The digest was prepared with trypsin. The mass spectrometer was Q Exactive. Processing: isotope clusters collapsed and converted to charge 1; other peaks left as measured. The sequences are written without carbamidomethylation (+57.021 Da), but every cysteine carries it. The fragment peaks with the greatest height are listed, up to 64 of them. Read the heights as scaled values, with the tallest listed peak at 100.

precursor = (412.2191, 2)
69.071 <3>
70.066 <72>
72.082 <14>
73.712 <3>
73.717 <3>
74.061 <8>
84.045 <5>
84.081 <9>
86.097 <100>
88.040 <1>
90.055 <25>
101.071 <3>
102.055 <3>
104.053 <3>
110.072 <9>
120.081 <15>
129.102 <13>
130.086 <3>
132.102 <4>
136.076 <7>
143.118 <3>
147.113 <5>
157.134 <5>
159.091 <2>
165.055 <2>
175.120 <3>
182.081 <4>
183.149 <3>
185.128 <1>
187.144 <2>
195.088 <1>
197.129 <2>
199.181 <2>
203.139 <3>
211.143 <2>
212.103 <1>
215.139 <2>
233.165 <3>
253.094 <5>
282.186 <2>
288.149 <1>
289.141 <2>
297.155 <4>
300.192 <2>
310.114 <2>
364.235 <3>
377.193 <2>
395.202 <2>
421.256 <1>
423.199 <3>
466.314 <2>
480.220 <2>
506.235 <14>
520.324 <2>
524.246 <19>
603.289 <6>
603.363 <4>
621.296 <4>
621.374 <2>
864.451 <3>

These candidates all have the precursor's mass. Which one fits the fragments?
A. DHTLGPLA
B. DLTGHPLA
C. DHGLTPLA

Option: C; peptide: DHGLTPLA.

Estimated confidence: confident, 98%
What each peak is: 70.066 immonium P, 74.061 immonium T, 86.097 immonium L/I, 88.040 a1, 90.055 y1, 110.072 immonium H, 183.149 PL-CO internal, 185.128 y2-H2O, 187.144 LT-CO internal, 195.088 HG internal, 197.129 LT-H2O internal, 203.139 y2, 211.143 PL internal, 212.103 b4++, 215.139 LT internal, 253.094 b2, 300.192 y3, 310.114 b3, 395.202 a4, 423.199 b4, 506.235 b5-H2O, 524.246 b5, 603.289 b6-H2O, 621.296 b6